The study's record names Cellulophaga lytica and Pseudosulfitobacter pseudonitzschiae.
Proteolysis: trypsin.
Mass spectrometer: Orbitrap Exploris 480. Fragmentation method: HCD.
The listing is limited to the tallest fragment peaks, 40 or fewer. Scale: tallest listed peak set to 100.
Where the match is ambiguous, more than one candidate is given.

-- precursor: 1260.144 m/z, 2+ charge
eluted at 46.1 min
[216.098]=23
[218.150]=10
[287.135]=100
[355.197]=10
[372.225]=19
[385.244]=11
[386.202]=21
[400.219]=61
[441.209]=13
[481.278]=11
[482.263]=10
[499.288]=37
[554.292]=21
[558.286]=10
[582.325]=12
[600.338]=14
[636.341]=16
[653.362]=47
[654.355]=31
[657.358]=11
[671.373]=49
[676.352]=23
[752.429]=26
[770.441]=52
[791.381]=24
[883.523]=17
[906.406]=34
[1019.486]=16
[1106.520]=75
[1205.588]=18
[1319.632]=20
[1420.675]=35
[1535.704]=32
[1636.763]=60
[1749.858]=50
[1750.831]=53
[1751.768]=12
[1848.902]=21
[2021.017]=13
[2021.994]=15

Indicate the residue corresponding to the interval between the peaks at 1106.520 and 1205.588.
The distance between the peaks is 99.068, which fits the residue mass of valine (V), 99.068.

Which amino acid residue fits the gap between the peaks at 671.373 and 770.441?
Delta = 99.068; match: valine (V) (residue mass 99.068).

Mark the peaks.
216.10 = b2, 218.15 = y2, 287.14 = b3, 372.23 = a4, 385.24 = int(AIVT), 400.22 = b4, 481.28 = b5-18, 482.26 = b5-17, 499.29 = b5, 582.33 = b6-18, 600.34 = b6, 653.36 = b7-18, 671.37 = b7, 676.35 = y6, 752.43 = b8-18, 770.44 = b8, 791.38 = y7, 883.52 = b9, 906.41 = y8, 1019.49 = y9, 1106.52 = y10, 1205.59 = y11, 1319.63 = y12, 1420.68 = y13, 1535.70 = y14, 1636.76 = y15, 1749.86 = y16, 1848.90 = y17

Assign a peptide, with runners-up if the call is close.
TNAIVTAVLTDTNVSIDN[Deamidated]SEELAK (prob. 0.99)

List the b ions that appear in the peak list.
b2, b3, b4, b5, b6, b7, b8 and b9.

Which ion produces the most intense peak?
That's b3 at m/z 287.135, in other words the first 3 residues (TNA), charge 1+.

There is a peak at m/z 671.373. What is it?
The m/z 671.373 peak is b7, meaning the first 7 residues (TNAIVTA), charge 1+.

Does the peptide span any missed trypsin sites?
Missed cleavages: none.